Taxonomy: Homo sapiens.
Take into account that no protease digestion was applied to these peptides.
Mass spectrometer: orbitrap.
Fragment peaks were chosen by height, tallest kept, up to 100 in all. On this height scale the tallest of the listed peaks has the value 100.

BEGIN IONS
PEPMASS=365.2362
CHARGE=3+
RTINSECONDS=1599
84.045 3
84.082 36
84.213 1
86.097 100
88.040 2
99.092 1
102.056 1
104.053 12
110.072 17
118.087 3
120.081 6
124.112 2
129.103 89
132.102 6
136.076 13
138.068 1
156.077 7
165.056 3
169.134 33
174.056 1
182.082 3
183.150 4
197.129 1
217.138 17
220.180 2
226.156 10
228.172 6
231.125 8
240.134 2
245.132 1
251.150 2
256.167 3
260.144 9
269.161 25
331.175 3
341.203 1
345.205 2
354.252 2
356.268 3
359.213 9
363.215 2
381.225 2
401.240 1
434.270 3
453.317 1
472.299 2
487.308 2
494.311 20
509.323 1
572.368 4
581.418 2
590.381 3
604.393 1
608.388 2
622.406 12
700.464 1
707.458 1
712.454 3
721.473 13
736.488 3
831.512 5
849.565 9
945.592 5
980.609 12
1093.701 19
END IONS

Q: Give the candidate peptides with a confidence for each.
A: LMKVKPKHL
Assignment confidence: firm
Alternative assignments: none

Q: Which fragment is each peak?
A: 132.102 [y1], 269.161 [y2], 494.311 [y4], 622.406 [y5], 721.473 [y6], 849.565 [y7], 980.609 [y8], 245.132 [b2], 472.299 [b4], 251.150 [y2-H2O], 217.138 [a2], 1093.701 [precursor], 226.156 [int(KP)], 228.172 [int(KV)], 260.144 [int(MK)], 354.252 [int(KPK)], 356.268 [int(KVK)], 359.213 [int(MKV)], 363.215 [int(PKH)], 453.317 [int(KVKP)], 487.308 [int(MKVK)], 84.082 [immonium K-NH3], 86.097 [immonium L/I], 104.053 [immonium M], 110.072 [immonium H]

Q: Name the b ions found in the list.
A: b2 and b4.

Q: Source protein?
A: Cyclin-G2 (CCNG2, Q16589), residues 90 to 98.